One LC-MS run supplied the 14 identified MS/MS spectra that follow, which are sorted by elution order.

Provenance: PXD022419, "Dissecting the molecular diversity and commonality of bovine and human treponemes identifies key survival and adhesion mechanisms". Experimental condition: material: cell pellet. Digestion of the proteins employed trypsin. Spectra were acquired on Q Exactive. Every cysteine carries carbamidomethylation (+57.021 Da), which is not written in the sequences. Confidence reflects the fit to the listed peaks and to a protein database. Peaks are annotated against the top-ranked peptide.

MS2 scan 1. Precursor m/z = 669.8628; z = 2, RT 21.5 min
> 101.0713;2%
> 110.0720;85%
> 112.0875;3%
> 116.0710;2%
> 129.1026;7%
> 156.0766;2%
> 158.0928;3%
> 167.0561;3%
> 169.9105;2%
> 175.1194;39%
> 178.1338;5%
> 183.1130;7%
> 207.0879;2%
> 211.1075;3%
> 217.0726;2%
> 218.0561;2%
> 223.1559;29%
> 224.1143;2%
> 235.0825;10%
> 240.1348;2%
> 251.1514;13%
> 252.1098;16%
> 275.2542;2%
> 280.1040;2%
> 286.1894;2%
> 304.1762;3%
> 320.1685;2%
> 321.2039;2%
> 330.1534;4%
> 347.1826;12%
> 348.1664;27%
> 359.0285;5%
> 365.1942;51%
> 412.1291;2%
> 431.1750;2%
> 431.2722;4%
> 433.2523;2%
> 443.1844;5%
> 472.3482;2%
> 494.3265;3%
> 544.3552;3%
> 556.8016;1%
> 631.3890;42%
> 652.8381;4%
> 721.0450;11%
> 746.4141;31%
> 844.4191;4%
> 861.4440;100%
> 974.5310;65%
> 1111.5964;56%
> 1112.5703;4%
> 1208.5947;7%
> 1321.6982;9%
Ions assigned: 101.07 is Imm-Q, 110.07 is Imm-H, 112.09 is Imm-R-NH3, 158.09 is y1-NH3, 175.12 is y1, 211.11 is b2-NH3, 223.16 is int. HI-CO, 224.11 is int. NH-CO, 251.15 is int. HI, 252.11 is int. NH, 286.19 is y2-NH3, 347.18 is b3-H2O, 348.17 is b3-NH3, 365.19 is b3, 431.18 is int. IDDS, 431.27 is y3, 544.36 is y4, 631.39 is y5, 746.41 is y6, 844.42 is y7-NH3, 861.44 is y7, 974.53 is y8, 1111.60 is y9, 1208.59 is y10-NH3
Candidate sequences:
1. LNHIDDSIQKR 0.99
Mods: none
Molecular formula: C56H95N19O19
Theoretical neutral mass: 1337.7052 Da
Explained intensity: 84%

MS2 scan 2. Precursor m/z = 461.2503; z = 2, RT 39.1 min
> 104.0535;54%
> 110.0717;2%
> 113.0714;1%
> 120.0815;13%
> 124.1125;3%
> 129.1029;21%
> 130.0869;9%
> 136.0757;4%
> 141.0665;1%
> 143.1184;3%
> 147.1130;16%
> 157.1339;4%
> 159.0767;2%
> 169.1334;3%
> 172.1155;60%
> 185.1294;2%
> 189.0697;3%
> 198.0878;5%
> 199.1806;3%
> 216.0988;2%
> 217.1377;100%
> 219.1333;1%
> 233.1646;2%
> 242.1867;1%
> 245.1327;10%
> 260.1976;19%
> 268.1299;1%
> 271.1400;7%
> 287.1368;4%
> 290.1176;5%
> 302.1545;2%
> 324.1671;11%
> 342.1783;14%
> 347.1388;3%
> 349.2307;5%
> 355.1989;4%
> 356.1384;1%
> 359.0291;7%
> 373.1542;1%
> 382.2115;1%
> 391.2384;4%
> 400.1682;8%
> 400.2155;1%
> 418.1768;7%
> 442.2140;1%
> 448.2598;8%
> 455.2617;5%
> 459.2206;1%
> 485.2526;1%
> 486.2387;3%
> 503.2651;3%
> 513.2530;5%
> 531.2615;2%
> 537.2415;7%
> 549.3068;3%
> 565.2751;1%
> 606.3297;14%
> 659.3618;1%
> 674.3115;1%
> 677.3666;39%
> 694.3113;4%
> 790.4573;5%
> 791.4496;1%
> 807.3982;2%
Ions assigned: 104.05 is Imm-M, 129.10 is y1-H2O, 130.09 is y1-NH3, 141.07 is int. GT-H2O, 147.11 is y1, 157.13 is int. LA-CO, 159.08 is int. GT, 185.13 is int. LA, 189.07 is int. GM, 198.09 is int. GTG-H2O, 216.10 is int. GTG, 217.14 is a2, 242.19 is y2-H2O, 245.13 is b2, 260.20 is y2, 287.14 is int. AGTG, 290.12 is int. TGM, 302.15 is int. GML, 347.14 is int. GTGM, 391.24 is y3, 448.26 is y4, 503.27 is a6, 513.25 is b6-H2O, 531.26 is b6, 549.31 is y5, 606.33 is y6, 659.36 is y7-H2O, 677.37 is y7, 790.46 is y8
Candidate sequences:
1. MLAGTGMLK 0.99
Mods: none
Molecular formula: C39H72N10O11S2
Theoretical neutral mass: 920.4823 Da
Explained intensity: 64%

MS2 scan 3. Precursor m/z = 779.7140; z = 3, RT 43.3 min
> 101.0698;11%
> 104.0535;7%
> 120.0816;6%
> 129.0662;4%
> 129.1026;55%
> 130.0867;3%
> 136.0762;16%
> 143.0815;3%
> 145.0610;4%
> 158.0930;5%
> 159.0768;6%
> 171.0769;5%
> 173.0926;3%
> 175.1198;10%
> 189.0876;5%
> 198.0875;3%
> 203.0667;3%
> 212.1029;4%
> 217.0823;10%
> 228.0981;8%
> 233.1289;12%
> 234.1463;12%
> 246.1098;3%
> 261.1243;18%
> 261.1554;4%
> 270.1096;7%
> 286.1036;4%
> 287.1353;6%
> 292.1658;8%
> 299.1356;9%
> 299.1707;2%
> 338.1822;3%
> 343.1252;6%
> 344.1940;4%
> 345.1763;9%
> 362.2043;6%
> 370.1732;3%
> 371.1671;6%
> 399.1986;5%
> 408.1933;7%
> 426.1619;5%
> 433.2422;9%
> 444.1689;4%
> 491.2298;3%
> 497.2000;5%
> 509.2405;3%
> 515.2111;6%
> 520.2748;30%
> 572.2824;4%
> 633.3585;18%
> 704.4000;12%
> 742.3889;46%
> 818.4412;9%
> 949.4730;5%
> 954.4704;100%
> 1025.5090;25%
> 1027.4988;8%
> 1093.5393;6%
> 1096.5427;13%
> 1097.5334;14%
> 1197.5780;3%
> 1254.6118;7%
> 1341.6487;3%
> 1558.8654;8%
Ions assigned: 101.07 is Imm-Q, 104.05 is Imm-M, 120.08 is Imm-F, 129.10 is y1-H2O, 130.09 is y1-NH3, 136.08 is Imm-Y, 173.09 is y3-NH3++, 228.10 is int. TGS-H2O, 234.15 is y2, 246.11 is int. TGS, 287.14 is int. SAQ, 292.17 is b2, 299.17 is int. NAI, 344.19 is y3-H2O, 345.18 is y3-NH3, 362.20 is y3, 408.19 is int. PYF, 433.24 is y4, 509.24 is int. PYFT, 520.27 is y5, 633.36 is y6, 704.40 is y7, 818.44 is y8, 949.47 is y9, 1027.50 is b9-H2O, 1093.54 is y11
Candidate sequences:
1. YKPYFTTGSAQGSMNAISAQSK 0.90
Mods: none
Molecular formula: C102H157N27O34S
Theoretical neutral mass: 2336.1107 Da
Explained intensity: 41%
Apparently also in the isolation window: TDSGTAAPDGLYAYR/2 at m/z 779.37, with 175.12 is y1, 217.08 is b2, 338.18 is y2, 572.28 is y4, 742.39 is y6, 954.47 is y8, 1025.51 is y9, 1096.54 is y10, 1254.61 is y12, 1341.65 is y13

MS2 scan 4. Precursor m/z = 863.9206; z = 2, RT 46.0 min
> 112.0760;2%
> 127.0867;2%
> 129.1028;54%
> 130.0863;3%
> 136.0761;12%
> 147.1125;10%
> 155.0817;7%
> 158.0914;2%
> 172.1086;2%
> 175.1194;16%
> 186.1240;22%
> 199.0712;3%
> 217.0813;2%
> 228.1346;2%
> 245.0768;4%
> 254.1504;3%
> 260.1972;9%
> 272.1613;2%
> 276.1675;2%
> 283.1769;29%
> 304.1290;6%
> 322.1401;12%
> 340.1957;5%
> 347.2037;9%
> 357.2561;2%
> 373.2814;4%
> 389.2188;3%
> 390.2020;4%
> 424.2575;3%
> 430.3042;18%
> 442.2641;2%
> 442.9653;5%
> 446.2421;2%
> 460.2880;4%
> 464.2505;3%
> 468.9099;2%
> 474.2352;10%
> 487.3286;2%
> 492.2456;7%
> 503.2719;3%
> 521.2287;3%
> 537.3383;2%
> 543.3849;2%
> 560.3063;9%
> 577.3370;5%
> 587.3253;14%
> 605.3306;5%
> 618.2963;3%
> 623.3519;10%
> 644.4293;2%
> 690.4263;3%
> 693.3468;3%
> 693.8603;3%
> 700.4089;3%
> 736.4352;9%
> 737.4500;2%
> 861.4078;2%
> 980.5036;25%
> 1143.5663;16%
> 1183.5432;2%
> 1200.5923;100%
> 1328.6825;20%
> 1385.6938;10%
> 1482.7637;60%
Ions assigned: 127.09 is int. PG-CO, 136.08 is Imm-Y, 155.08 is int. PG, 158.09 is y1-NH3, 175.12 is y1, 186.12 is int. GK, 217.08 is a2, 245.08 is b2, 276.17 is y2, 283.18 is int. PGK, 340.20 is int. PGKG, 347.20 is y3, 460.29 is y4, 623.35 is y5, 736.44 is y6, 980.50 is y8, 1143.57 is y9, 1200.59 is y10, 1328.68 is y11, 1385.69 is y12, 1482.76 is y13
Candidate sequences:
1. EDPGKGYDELYIATR 0.99
Mods: none
Molecular formula: C76H115N19O27
Theoretical neutral mass: 1725.8210 Da
Explained intensity: 60%

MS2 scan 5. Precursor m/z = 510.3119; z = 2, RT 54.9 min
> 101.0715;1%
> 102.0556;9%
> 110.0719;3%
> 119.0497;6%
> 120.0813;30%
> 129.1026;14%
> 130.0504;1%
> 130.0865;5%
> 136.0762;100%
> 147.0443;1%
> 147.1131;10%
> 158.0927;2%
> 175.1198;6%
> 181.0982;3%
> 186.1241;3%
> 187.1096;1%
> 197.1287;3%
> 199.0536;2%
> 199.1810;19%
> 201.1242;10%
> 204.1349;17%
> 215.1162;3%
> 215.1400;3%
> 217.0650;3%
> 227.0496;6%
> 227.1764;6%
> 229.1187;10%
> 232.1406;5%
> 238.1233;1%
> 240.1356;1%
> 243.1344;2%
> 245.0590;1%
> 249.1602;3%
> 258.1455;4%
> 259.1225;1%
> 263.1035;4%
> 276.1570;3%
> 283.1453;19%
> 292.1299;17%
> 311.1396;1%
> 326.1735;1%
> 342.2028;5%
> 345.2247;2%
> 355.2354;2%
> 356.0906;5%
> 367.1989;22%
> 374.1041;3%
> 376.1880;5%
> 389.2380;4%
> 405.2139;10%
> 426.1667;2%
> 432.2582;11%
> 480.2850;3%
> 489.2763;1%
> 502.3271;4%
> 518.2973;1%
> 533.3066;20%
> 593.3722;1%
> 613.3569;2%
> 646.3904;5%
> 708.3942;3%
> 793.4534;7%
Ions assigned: 101.07 is Imm-Q, 102.06 is Imm-E, 129.10 is y1-H2O, 130.09 is y1-NH3, 136.08 is Imm-Y, 147.11 is y1, 199.18 is a2, 227.18 is b2, 258.15 is y2-H2O, 276.16 is y2, 355.24 is int. QLL, 389.24 is y3, 405.21 is int. LYQ, 502.33 is y4, 518.30 is b4, 613.36 is y5-NH3, 793.45 is y6
Candidate sequences:
1. LLYQLLEK 0.99
Mods: none
Molecular formula: C49H82N10O13
Theoretical neutral mass: 1018.6063 Da
Explained intensity: 44%
Apparently also in the isolation window: YFDIIYGK/2 at m/z 509.77, with 204.13 is y2, 311.14 is b2, 367.20 is y3, 426.17 is b3, 480.29 is y4, 593.37 is y5, 708.39 is y6

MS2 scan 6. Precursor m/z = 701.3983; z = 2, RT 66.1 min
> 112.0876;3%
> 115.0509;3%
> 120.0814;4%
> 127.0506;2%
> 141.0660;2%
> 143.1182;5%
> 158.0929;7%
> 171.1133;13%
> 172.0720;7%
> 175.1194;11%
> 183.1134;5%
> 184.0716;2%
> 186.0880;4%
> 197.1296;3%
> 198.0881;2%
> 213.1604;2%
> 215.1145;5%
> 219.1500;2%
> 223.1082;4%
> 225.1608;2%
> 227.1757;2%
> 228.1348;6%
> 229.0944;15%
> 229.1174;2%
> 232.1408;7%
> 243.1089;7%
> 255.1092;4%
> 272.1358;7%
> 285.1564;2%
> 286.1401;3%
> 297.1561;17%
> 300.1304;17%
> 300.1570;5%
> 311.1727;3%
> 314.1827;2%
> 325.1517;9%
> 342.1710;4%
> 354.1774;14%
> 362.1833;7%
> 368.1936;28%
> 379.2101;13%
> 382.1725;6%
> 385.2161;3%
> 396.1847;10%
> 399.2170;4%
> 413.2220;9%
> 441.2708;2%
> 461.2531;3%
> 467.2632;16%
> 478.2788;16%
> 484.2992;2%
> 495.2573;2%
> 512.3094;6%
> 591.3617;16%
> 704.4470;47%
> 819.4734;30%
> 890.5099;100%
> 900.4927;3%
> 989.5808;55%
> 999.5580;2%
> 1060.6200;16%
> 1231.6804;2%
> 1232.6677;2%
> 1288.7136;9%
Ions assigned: 112.09 is Imm-R-NH3, 115.05 is int. GG, 120.08 is Imm-F, 143.12 is a2, 158.09 is y1-NH3, 171.11 is b2, 172.07 is int. GN, 175.12 is y1, 186.09 is int. NA, 213.16 is int. IV, 215.11 is y2-NH3, 227.18 is int. II, 228.13 is b3, 229.09 is int. GGN, 229.12 is int. DI, 232.14 is y2, 243.11 is int. GNA, 285.16 is int. NAV, 286.14 is int. VAD, 300.13 is int. GGNA, 300.16 is int. ADI, 325.15 is b4-NH3, 362.18 is y3-NH3, 379.21 is y3, 396.18 is b5-NH3, 441.27 is int. DIIV, 461.25 is y4-NH3, 478.28 is y4, 495.26 is b6-NH3, 591.36 is y5, 704.45 is y6, 819.47 is y7, 890.51 is y8, 989.58 is y9, 1060.62 is y10, 1231.68 is y12, 1288.71 is y13
Candidate sequences:
1. LGGNAVADIIVFGR 0.99
Mods: none
Molecular formula: C63H104N18O18
Theoretical neutral mass: 1400.7776 Da
Explained intensity: 75%

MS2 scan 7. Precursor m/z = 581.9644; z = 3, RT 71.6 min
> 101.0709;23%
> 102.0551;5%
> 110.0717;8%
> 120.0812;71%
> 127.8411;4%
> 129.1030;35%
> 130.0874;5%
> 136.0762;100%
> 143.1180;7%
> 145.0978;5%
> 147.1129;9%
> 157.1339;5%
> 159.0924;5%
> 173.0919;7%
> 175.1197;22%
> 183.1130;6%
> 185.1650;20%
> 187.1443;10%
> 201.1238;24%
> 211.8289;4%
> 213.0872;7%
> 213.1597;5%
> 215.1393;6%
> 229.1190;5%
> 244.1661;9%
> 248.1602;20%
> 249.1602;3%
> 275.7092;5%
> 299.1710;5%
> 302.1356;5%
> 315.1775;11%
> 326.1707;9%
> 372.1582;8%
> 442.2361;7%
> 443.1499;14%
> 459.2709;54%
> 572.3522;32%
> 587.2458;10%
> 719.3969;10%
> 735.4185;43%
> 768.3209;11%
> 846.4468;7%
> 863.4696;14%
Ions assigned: 101.07 is a1, 136.08 is Imm-Y, 175.12 is y1, 187.14 is int. IT-CO, 215.14 is int. IT, 372.16 is b3-NH3, 442.24 is y4-NH3, 459.27 is y4, 572.35 is y5, 587.25 is b5-H2O, 735.42 is y6, 768.32 is b6, 846.45 is y7-NH3, 863.47 is y7
Candidate sequences:
1. QM[Oxidation]ITDYIQYLGNLR 0.90
Mods: oxidation on M2
Molecular formula: C77H122N20O24S
Theoretical neutral mass: 1742.8662 Da
Explained intensity: 51%

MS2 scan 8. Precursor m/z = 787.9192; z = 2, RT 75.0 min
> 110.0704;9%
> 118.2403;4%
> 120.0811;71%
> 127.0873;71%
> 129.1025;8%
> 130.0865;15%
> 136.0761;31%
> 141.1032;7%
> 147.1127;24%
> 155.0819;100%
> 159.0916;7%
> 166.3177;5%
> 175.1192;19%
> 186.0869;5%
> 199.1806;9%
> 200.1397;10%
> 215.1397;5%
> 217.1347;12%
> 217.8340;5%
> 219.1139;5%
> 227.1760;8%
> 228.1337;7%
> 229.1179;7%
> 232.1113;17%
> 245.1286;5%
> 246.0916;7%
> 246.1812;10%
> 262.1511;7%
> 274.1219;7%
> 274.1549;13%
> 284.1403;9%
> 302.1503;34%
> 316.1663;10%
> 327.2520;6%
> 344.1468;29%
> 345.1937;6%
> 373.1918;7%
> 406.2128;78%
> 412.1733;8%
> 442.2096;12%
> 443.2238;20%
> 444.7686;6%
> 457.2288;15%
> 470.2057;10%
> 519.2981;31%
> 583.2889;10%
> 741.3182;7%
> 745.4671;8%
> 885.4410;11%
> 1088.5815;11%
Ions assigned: 120.08 is Imm-F, 127.09 is a2, 129.10 is y1-H2O, 130.09 is y1-NH3, 147.11 is y1, 155.08 is b2, 186.09 is int. AN, 199.18 is int. LL-CO, 200.14 is int. NL-CO, 217.13 is int. PF-CO, 219.11 is int. FA, 227.18 is int. LL, 228.13 is int. NL, 229.12 is int. LD, 245.13 is int. PF, 246.18 is y2, 274.12 is int. IC, 274.15 is a3, 284.14 is b3-H2O, 302.15 is b3, 316.17 is int. PFA, 344.15 is int. LDD, 345.19 is a4, 373.19 is b4, 406.21 is y3, 457.23 is int. LDDL, 470.21 is b5-NH3, 519.30 is y4, 583.29 is b6-NH3, 745.47 is y6
Candidate sequences:
1. GPFANLDDLLICVK 0.99
Mods: only the fixed ones
Molecular formula: C71H115N17O21S
Theoretical neutral mass: 1573.8174 Da
Explained intensity: 76%

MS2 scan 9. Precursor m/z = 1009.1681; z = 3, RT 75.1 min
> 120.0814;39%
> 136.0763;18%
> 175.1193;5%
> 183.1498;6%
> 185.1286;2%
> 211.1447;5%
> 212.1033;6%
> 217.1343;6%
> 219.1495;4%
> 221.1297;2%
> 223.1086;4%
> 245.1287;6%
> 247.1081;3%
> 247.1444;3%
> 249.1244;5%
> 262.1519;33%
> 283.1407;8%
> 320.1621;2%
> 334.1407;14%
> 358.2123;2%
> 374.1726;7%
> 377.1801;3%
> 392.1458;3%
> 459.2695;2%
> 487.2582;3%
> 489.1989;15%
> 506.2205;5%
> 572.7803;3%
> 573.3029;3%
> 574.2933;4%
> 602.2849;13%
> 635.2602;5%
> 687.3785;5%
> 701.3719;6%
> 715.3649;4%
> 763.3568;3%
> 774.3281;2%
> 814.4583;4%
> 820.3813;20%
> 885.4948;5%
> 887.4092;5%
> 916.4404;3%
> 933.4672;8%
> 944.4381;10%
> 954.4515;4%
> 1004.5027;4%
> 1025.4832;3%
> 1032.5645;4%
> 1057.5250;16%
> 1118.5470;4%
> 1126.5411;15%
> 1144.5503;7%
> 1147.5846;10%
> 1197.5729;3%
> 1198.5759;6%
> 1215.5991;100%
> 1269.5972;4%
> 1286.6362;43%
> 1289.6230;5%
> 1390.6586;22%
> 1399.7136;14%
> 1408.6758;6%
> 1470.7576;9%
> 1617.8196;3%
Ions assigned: 120.08 is Imm-F, 136.08 is Imm-Y, 175.12 is y1, 183.15 is a2, 185.13 is int. AI, 211.14 is b2, 212.10 is int. PN, 221.13 is int. TF-CO, 245.13 is y2-NH3, 249.12 is int. TF, 262.15 is y2, 283.14 is int. APN, 320.16 is int. TFA, 358.21 is b3, 374.17 is int. PFE, 377.18 is y3, 392.15 is int. FED, 487.26 is b4, 489.20 is y4-NH3, 506.22 is y4, 602.28 is b5, 635.26 is y5, 715.36 is b6, 763.36 is y6, 820.38 is y7, 887.41 is b8, 916.44 is y8-NH3, 933.47 is y8, 944.44 is b9, 1004.50 is y9, 1057.53 is b10, 1118.55 is y10, 1126.54 is b11-H2O, 1144.55 is b11, 1197.57 is y11-H2O, 1198.58 is y11-NH3, 1215.60 is y11, 1269.60 is y12-NH3, 1286.64 is y12, 1289.62 is b12-H2O, 1390.66 is b13-H2O, 1399.71 is y13, 1408.68 is b13, 1470.76 is y14, 1617.82 is y15
Candidate sequences:
1. LPFEDIGDGISYTFAIAPNALGKEEDSR 0.98
Mods: none
Molecular formula: C135H205N33O46
Theoretical neutral mass: 3024.4716 Da
Explained intensity: 85%
Apparently also in the isolation window: FVAETMLSEMQNAGSGNIDFAIQNAGGVR/3 at m/z 1009.82, with 247.14 is b2, 459.27 is y5, 701.37 is y7, 814.46 is y8, 885.49 is y9, 1032.56 is y10, 1147.58 is y11

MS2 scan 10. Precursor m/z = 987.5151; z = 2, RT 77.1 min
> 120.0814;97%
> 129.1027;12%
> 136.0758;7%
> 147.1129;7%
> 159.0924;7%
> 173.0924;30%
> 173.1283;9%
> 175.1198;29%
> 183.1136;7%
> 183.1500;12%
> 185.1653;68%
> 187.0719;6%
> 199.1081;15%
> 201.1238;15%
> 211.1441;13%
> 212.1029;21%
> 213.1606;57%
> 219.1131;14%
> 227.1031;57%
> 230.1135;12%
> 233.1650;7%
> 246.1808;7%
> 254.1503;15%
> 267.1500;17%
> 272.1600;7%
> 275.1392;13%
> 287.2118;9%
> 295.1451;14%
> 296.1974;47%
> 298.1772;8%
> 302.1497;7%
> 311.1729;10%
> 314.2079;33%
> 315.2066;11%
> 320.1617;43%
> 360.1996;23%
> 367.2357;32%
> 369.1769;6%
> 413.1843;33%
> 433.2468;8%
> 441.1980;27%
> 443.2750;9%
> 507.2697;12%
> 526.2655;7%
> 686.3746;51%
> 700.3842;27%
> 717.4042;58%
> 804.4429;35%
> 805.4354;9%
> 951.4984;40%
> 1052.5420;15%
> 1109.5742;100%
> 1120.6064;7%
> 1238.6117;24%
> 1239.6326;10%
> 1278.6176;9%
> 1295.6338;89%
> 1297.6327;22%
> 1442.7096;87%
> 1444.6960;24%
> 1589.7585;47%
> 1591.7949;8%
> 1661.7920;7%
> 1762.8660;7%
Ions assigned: 120.08 is Imm-F, 173.09 is int. TA, 173.13 is int. VT-CO, 175.12 is y1, 183.11 is int. VT-H2O, 183.15 is int. PL-CO, 185.17 is a2, 187.07 is int. GE, 201.12 is int. VT, 211.14 is int. PL, 213.16 is b2, 219.11 is int. AF, 254.15 is int. VTA-H2O, 267.15 is int. FF-CO, 272.16 is int. VTA, 295.15 is int. FF, 296.20 is b3-H2O, 298.18 is int. SPL, 302.15 is int. TAF-H2O, 314.21 is b3, 320.16 is int. TAF, 360.20 is y3, 367.24 is b4-H2O, 507.27 is y4, 700.38 is y6-NH3, 717.40 is y6, 804.44 is y7, 951.50 is y8, 1052.54 is y9, 1109.57 is y10, 1238.61 is y11, 1278.62 is y12-NH3, 1295.63 is y12, 1442.71 is y13, 1589.76 is y14
Candidate sequences:
1. IVTAFFGEGTFSPLFGQR 0.99
Mods: none
Molecular formula: C94H136N22O25
Theoretical neutral mass: 1973.0047 Da
Explained intensity: 73%

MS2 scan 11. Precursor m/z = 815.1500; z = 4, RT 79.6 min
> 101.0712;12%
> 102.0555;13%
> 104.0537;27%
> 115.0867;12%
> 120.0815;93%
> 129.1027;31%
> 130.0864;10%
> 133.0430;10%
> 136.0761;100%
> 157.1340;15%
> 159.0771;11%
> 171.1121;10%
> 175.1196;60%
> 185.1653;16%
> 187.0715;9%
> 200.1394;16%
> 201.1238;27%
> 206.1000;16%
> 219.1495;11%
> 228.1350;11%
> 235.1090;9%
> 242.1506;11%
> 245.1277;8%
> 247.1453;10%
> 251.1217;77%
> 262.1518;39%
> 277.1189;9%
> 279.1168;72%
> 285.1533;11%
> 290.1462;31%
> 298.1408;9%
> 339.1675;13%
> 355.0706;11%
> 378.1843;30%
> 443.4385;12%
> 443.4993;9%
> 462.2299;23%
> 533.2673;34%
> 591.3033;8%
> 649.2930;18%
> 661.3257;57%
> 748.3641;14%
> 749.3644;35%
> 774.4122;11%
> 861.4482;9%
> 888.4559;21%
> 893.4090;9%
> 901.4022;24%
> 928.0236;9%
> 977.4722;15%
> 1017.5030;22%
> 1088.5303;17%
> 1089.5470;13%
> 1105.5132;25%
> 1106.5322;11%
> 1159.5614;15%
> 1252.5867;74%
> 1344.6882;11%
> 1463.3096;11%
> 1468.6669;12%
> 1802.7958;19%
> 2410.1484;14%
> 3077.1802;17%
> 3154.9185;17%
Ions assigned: 101.07 is Imm-Q, 102.06 is Imm-E, 104.05 is Imm-M, 120.08 is Imm-F, 136.08 is Imm-Y, 159.08 is a2, 171.11 is int. LG, 175.12 is y1, 187.07 is b2, 200.14 is int. NL-CO, 228.14 is int. NL, 235.11 is int. AY, 242.15 is int. LQ, 245.13 is y2-NH3, 262.15 is y2, 277.12 is int. FE, 285.15 is int. NGI, 339.17 is b4-H2O, 462.23 is y4, 533.27 is y5, 661.33 is y6, 774.41 is y7, 888.46 is y8, 901.40 is b16++, 1017.50 is y9, 1088.53 is y10, 1159.56 is y11
Candidate sequences:
1. ADLGAYQNRFEMAYNGIAIAAENLQAAESR 0.90
Mods: none
Molecular formula: C140H217N41O47S
Theoretical neutral mass: 3256.5571 Da
Explained intensity: 48%

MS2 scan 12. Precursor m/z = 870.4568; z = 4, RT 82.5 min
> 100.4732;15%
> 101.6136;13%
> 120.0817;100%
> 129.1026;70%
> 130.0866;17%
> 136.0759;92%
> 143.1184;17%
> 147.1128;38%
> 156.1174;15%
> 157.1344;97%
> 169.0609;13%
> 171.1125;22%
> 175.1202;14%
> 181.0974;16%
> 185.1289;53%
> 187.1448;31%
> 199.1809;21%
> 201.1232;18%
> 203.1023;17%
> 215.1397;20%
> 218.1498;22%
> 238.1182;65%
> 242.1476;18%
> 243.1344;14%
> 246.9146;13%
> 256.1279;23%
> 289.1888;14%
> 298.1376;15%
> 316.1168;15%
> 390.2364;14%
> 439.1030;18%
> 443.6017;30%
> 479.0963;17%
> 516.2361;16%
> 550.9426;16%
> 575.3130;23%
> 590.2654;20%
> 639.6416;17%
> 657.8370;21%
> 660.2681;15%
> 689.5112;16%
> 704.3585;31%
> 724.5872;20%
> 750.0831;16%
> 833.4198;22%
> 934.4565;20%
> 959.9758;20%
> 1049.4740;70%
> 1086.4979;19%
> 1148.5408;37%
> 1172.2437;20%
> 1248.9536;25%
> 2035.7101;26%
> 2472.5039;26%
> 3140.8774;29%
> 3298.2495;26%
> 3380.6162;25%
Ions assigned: 120.08 is Imm-F, 129.10 is y1-H2O, 130.09 is y1-NH3, 136.08 is Imm-Y, 143.12 is int. IG-CO, 147.11 is y1, 157.13 is a2, 171.11 is int. IG, 185.13 is b2, 201.12 is y2-NH3, 215.14 is int. IE-CO, 218.15 is y2, 238.12 is int. GPT-H2O, 243.13 is int. IE, 256.13 is int. GPT, 289.19 is y3, 390.24 is y4, 575.31 is y6, 657.84 is b12-H2O++, 704.36 is y7, 934.46 is y9, 1049.47 is y10, 1148.54 is y11
Candidate sequences:
1. IAFDSIEIDAKEYLIGPTAVALVDTEEANTAAK 0.90
Mods: none
Molecular formula: C155H248N36O54
Theoretical neutral mass: 3477.7767 Da
Explained intensity: 58%

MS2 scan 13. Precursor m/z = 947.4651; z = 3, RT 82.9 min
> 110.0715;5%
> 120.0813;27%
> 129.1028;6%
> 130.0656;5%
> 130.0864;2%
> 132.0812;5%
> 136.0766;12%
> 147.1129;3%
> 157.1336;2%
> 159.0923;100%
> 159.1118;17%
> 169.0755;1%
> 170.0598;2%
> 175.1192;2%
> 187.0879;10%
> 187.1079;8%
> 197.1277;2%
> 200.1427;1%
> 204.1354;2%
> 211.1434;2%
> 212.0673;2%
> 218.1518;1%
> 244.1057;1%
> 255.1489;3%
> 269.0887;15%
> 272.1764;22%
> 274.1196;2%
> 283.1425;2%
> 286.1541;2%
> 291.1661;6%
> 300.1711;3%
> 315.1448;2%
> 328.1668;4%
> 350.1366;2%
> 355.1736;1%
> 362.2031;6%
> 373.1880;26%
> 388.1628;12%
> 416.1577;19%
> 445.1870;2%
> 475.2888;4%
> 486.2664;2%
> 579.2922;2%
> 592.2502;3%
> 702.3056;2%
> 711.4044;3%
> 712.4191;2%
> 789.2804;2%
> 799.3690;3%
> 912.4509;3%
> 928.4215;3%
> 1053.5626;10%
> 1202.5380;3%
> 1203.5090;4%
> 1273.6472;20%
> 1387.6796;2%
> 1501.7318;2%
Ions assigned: 110.07 is Imm-H, 120.08 is Imm-F, 129.10 is y1-H2O, 130.09 is y1-NH3, 136.08 is Imm-Y, 147.11 is y1, 159.09 is Imm-W, 159.11 is a2, 187.11 is b2, 204.14 is y2, 244.11 is int. GW, 272.18 is int. WI-CO, 286.15 is int. VW, 291.17 is y3, 300.17 is int. WI, 315.14 is int. GWA, 350.14 is int. AYD, 355.17 is b3-H2O, 362.20 is y4, 373.19 is b3, 416.16 is int. GDGW, 475.29 is y5, 486.27 is b4, 711.40 is y7, 1053.56 is y11, 1273.65 is y13
Candidate sequences:
1. SVWIFGGDGWAYDIGYGGLDHVLASGK 0.90
Mods: none
Molecular formula: C133H186N32O38
Theoretical neutral mass: 2839.3606 Da
Explained intensity: 75%

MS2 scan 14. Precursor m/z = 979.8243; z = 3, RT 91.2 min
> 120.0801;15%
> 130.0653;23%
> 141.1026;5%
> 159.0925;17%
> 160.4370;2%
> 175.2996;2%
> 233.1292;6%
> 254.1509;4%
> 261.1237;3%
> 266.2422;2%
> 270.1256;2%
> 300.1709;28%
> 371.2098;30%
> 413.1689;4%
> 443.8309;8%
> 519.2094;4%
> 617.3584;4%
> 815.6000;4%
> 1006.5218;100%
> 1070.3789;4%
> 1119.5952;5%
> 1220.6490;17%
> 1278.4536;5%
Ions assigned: 120.08 is Imm-F, 159.09 is Imm-W, 233.13 is int. PY-CO, 261.12 is int. PY, 300.17 is b2, 371.21 is b3, 413.17 is int. PEGE, 519.21 is int. PYEE, 617.36 is y5, 1006.52 is y8, 1119.60 is y9, 1220.65 is y10
Candidate sequences:
1. IWAIPEGECTGFLGWTIPYEEILSR 0.90
Mods: only the fixed ones
Molecular formula: C137H201N31O39S
Theoretical neutral mass: 2936.4419 Da
Explained intensity: 79%